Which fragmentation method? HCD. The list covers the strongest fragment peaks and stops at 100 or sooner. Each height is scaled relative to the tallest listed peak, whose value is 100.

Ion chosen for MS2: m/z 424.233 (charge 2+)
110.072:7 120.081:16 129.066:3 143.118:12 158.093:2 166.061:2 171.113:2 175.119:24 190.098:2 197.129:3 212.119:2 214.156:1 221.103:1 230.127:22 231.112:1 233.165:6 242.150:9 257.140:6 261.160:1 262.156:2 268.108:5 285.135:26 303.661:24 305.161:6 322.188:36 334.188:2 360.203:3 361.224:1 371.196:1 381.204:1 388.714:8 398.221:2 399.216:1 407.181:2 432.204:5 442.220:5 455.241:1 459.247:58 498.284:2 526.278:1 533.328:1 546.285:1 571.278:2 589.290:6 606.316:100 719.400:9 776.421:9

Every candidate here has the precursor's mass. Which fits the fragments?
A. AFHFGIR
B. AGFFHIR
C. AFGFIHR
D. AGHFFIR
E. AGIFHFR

Answer: E, AGIFHFR. Matched b and y ion counts: 3 for A, 6 for B, 3 for C, 6 for D and 12 for E.

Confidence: 0.99
Annotation:
110.07 imm(H)
120.08 imm(F)
129.07 b2
143.12 GI-CO internal
158.09 y1-NH3
171.11 GI internal
175.12 y1
214.16 a3
233.17 IF-CO internal
242.15 b3
257.14 FH-CO internal
261.16 IF internal
285.14 FH internal
303.66 y4^2
305.16 y2-NH3
322.19 y2
360.20 y5^2
388.71 y6^2
398.22 IFH internal
432.20 FHF internal
442.22 y3-NH3
455.24 GIFH internal
459.25 y3
498.28 a5
526.28 b5
589.29 y4-NH3
606.32 y4
719.40 y5
776.42 y6